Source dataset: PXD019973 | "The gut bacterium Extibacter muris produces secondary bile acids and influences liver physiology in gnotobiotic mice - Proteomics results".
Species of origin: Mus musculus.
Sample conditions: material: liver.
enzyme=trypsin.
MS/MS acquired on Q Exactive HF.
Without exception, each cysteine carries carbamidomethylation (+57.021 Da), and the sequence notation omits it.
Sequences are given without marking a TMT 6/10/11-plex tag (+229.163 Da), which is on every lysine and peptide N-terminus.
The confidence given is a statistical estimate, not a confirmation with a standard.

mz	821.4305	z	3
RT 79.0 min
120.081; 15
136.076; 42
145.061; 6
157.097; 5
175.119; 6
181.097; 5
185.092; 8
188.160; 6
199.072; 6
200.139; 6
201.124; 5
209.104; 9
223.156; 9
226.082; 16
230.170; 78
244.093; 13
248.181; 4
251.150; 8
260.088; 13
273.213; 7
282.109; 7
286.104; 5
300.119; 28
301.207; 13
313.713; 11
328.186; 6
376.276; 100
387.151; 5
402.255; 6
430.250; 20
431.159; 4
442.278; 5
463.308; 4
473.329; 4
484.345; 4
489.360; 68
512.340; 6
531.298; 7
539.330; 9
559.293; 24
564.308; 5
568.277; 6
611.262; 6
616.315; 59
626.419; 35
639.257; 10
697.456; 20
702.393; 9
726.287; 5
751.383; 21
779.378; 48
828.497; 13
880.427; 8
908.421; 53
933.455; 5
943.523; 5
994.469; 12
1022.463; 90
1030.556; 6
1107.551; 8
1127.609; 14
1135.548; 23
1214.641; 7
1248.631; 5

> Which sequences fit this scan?
AEEGYENLLSPSDMAHIK
Estimated confidence: 90%
Runners-up: none close

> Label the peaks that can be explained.
imm Y (136.08), int(SP-CO) (157.10), int(SP) (185.09), int(LS) (201.12), int(AH) (209.10), int(HI-CO) (223.16), int(EN-H2O) (226.08), whole tag (230.17), int(EN) (244.09), int(HI) (251.15), a1 (273.21), int(PSD-H2O) (282.11), int(PSD) (300.12), b1 (301.21), y3++ (313.71), y1 (376.28), int(SPSD) (387.15), a2 (402.26), b2 (430.25), int(PSDM) (431.16), y2 (489.36), a3 (531.30), b3 (559.29), y8++ (564.31), b4 (616.32), y3 (626.42), int(PSDMAH) (639.26), y4 (697.46), a5 (751.38), b5 (779.38), y5 (828.50), a6 (880.43), b6 (908.42), y6 (943.52), a7 (994.47), b7 (1022.46), y7 (1030.56), a8 (1107.55), y8 (1127.61), b8 (1135.55), y9 (1214.64), b9 (1248.63)